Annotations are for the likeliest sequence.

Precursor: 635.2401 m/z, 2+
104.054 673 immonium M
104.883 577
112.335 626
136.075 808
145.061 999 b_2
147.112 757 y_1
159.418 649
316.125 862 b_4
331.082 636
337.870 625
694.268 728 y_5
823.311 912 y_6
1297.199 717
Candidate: GSGNMEEEC[Carbamidomethyl]EK
Est. probability: 99%
Alternatives: none close
Mods: carbamidomethylation on C9
Formula: C47H76N14O23S2
Mass error: +0.6 ppm
Matched intensity: 52%
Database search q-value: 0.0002
Taxon: Homo sapiens

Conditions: The sample was taken from Homo sapiens. Conditions of this sample: material: cerebrospinal fluid. enzyme=trypsin. Source instrument: Q Exactive. Where isotope peaks gave a fragment's charge, it was converted to its singly charged m/z.